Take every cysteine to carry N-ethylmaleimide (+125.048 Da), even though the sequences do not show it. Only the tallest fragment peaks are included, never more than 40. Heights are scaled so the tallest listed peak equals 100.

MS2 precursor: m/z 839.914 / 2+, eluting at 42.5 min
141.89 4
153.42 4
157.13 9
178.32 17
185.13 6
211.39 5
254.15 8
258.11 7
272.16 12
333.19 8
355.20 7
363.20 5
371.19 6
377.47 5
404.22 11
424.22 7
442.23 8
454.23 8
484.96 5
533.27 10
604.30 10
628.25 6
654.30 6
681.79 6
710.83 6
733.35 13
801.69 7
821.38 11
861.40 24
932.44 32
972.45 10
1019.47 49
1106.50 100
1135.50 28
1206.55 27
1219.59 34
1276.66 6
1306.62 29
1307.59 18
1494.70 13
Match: ALSTSLSSAQEAESAAR (prob. 99%)
Mods: none
Calculated monoisotopic mass: 1677.8170 Da
Stretches of unproven order: A1-L2, S14-R17
Peak labels:
a2: 157.13
b2: 185.13
b3-H2O: 254.15
int. QE: 258.11
b3: 272.16
b4-H2O: 355.20
y4: 404.22
b5-H2O: 442.23
y5: 533.27
y6: 604.30
y7: 733.35
y8: 861.40
y9: 932.44
y10: 1019.47
y11: 1106.50
y12: 1219.59
y13: 1306.62
y15: 1494.70

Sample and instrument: Organisms in this study: Yarrowia lipolytica and Rhodotorula toruloides. Digestion of the proteins employed trypsin. Fragmentation type: HCD.